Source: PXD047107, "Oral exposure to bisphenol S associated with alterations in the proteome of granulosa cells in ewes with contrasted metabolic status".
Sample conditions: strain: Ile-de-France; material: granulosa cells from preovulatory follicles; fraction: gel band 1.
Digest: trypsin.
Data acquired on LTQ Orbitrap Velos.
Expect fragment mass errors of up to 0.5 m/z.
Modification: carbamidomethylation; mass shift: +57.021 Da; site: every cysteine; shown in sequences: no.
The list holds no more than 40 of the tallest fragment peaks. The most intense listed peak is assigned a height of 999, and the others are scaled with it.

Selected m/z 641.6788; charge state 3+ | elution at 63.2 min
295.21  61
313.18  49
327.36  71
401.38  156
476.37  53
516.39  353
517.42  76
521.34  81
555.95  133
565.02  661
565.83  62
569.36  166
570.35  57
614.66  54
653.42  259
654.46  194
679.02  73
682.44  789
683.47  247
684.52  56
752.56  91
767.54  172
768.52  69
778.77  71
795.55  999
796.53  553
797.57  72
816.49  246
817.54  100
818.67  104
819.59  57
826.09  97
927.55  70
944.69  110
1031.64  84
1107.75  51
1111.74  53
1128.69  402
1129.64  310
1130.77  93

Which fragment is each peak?
y3 at 401.38 | y4 at 516.39 | y5 at 653.42 | y5 2+ at 327.36 | y6 at 816.49 | y7 at 944.69 | y8 at 1031.64 | y9 at 1128.69 | y9 2+ at 565.02 | b4 at 569.36 | b5 at 682.44 | b6 at 795.55 | b9 at 1107.75 | b13 2+ at 818.67 | y7-NH3 at 927.55 | y9-H2O 2+ at 555.95 | a6 at 767.54 | y4 isotope at 517.42 | b4 isotope at 570.35 | b5 isotope at 683.47 | b6 isotope at 796.53 | y6 isotope at 817.54 | y9 isotope at 1129.64

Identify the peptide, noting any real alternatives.
1) REPWLLPSQYHDIIR (99%)

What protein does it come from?
Neutral alpha-glucosidase AB (JEQ12_011139, A0A835ZMS9), residues 706 to 720 (other genes whose proteins hold it: 1).

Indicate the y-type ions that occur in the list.
y3, y4, y5, y6, y7, y8 and y9.